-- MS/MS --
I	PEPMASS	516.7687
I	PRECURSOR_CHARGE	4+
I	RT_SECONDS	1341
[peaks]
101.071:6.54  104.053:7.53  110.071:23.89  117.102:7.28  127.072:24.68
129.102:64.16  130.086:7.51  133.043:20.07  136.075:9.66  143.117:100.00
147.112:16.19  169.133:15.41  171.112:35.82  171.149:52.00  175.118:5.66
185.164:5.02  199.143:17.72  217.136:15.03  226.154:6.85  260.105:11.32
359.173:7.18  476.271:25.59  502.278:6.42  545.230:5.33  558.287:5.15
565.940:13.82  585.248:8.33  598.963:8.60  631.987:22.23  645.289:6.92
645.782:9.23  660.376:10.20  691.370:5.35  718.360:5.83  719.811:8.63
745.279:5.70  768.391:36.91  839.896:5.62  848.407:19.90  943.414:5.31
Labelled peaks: 147.112 y1, 660.376 y5, 476.271 y7 2+, 768.391 y12 2+, 848.407 y13 2+, 565.940 y13 3+, 598.963 y14 3+, 631.987 y15 3+, 171.112 b2, 129.102 y1-H2O, 130.086 y1-NH3, 839.896 y13-NH3 2+, 143.117 a2, 171.149 VV-CO internal, 199.143 VV internal, 226.154 PK internal, 260.105 VC(cam) internal, 359.173 VVC(cam) internal, 585.248 PKDED internal, 101.071 imm Q, 133.043 imm C(cam), 136.075 imm Y
Best hit: AVVVC(cam)PKDEDYKQRTQK, high
Mods: carbamidomethylation on C5
Formula: C88H146N26O29S
Precursor error: -0.6 ppm
Backbone bonds with an ion: 7 of 16
Precursor neutral mass: 2063.046 Da
Residues the ladder does not order: A1-V2, P6-D10, Y11-K12, Q13-Q16

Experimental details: This sample is of Homo sapiens origin. Sample conditions: method: strong cation exchange fractionation; extract: strong cation exchange peptide fraction; fraction: SCX fraction X. Digested with trypsin. Method used for fragmentation: HCD.